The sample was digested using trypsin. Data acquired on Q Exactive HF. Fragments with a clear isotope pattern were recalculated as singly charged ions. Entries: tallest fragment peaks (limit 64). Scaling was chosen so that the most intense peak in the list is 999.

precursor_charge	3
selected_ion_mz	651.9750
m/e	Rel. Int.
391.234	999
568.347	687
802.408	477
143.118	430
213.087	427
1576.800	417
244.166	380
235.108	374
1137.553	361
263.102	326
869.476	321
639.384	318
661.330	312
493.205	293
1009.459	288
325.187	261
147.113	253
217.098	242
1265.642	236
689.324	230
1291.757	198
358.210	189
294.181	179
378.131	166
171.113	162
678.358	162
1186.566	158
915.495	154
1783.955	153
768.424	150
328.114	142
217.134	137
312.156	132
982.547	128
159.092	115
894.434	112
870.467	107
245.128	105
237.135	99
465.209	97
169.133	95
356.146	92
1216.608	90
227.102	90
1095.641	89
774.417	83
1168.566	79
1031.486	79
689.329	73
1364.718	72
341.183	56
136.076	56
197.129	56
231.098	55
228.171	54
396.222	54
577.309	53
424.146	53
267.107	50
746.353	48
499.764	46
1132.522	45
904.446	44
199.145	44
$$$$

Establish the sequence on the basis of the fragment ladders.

The uncharged mass of the precursor at m/z 651.9750 (3+) is 1952.903 Da.

y series | from C-terminus | start H2O + H+ (19.018):
y1 147.113: +128.095 = K
y2 294.181: +147.068 = F
y3 391.234: +97.053 = P
y4 577.309: +186.075 = W
y5 678.358: +101.049 = T
y7 894.434: +216.076 = a gap that may be D + T, or E + S (this step gives no order)
y8 1009.459: +115.025 = D
y9 1137.553: +128.094 = K
y10 1265.642: +128.089 = K
y11 1364.718: +99.076 = V
y13 1576.800: +212.082 = a gap that may be D + P (this step gives no order)
Delta mass, final y ion to intact peptide (MH+): 377.11 = a gap that this step does not resolve

The b series goes from the N-terminus, and its starting value is a proton (1.007):
b2 263.102: +262.095 = a gap that may be D + F, or M + M (this step gives no order)
b3 378.131: +115.029 = D

From these steps alone: {262.095}D{212.082}VKKD{216.076}TWPFK.

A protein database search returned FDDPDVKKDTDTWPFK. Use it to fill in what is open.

FD weighs 262.095, for the gap of 262.095.
PD weighs 212.080, for the gap of 212.082.
TD weighs 216.075, for the gap of 216.076.
Calculated mass 1952.916 Da; observed 1952.903 Da.

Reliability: 0.90
Explained peaks:
y3	391.23
int(PDVKK)	568.35
y13	1576.80
a2	235.11
y9	1137.55
b2	263.10
y5-NH3	661.33
y8	1009.46
y1	147.11
y10	1265.64
y2	294.18
b3	378.13
y5	678.36
int(DDP)	328.11
int(PDV)	312.16
imm. W	159.09
y7	894.43
y11	1364.72
y4	577.31